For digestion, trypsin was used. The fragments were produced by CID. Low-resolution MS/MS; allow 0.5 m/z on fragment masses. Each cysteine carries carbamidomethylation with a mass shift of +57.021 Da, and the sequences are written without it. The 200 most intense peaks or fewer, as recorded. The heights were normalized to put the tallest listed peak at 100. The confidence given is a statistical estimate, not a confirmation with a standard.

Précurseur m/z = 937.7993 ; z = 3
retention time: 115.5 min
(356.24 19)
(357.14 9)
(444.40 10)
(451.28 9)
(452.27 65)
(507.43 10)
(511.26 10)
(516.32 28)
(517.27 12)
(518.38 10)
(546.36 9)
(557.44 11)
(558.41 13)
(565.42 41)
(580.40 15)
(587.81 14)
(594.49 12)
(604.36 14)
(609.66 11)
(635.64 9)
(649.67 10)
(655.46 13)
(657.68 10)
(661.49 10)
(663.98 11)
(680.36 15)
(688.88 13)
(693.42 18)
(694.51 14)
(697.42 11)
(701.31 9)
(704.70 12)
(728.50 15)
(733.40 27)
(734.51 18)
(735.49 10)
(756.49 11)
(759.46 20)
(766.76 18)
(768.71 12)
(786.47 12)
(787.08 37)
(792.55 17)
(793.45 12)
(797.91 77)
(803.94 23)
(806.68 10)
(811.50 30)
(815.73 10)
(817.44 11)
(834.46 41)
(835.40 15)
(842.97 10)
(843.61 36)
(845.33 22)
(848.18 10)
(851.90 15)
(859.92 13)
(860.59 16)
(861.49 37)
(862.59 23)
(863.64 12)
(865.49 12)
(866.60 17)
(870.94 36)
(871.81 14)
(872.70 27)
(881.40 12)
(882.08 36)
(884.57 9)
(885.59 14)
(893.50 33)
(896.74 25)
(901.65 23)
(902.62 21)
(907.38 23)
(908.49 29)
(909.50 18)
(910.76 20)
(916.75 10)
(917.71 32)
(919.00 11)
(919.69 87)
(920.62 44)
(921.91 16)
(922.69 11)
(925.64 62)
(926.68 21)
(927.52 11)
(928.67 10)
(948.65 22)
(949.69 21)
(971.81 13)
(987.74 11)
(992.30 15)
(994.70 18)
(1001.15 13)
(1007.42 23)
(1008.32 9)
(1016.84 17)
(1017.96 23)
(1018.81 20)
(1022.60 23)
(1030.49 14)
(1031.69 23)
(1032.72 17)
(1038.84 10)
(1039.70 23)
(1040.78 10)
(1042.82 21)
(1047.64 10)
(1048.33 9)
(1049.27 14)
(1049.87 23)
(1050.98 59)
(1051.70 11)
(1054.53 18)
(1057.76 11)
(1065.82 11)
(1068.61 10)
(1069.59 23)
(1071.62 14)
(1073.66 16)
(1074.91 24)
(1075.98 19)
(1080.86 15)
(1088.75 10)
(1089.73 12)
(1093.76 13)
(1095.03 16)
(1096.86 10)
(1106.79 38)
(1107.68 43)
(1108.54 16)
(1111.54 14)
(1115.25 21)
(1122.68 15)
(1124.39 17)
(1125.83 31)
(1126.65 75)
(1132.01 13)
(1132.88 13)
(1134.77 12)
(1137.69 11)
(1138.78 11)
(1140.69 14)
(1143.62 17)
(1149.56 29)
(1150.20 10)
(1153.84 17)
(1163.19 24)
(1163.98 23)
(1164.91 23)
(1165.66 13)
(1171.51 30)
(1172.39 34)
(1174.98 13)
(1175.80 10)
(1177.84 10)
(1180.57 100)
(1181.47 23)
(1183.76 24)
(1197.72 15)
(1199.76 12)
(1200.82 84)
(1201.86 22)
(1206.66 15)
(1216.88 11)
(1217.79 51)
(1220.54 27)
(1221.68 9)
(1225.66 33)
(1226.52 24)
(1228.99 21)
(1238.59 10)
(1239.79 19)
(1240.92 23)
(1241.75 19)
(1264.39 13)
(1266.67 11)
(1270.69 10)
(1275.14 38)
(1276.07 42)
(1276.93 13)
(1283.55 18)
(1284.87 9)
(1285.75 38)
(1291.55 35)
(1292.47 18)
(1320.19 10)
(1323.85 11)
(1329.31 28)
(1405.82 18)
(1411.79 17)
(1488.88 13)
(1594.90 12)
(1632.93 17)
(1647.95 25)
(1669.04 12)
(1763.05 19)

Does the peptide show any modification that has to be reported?
Yes, the peptide is modified: a heavy SILAC label on R8 and a heavy SILAC label on K25.

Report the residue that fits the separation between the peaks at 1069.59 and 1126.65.
A residue mass of 57.02, that of glycine (G), matches the observed gap of 57.06.

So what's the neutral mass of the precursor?
Neutral mass: 2810.376 Da; formula: (m/z − 1.00728) × 3.

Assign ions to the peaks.
452.27 -> y_4, 565.42 -> y_5, 680.36 -> y_6, 811.50 -> y_7, 1069.59 -> y_9, 1126.65 -> y_10, 1239.79 -> y_11, 1594.90 -> y_14, 797.91 -> y_14²⁺, 1763.05 -> y_16, 882.08 -> y_16²⁺, 1022.60 -> y_18²⁺, 1050.98 -> y_19²⁺, 1107.68 -> y_20²⁺, 1285.75 -> y_23²⁺, 1217.79 -> b_11, 787.08 -> b_14²⁺, 843.61 -> b_15²⁺, 1001.15 -> b_18²⁺, 1124.39 -> b_20²⁺, 1180.57 -> b_21²⁺, 1329.31 -> b_24²⁺

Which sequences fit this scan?
QLLQDLGR[Label:13C(6)15N(4)]DPAPEEIGEEMDLPAEK[Label:13C(6)15N(2)] [confident]

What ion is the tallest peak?
m/z 1180.57 is assigned as b_21²⁺, that is, the first 21 residues (QLLQDLGRDPAPEEIGEEMDL), charge 2+.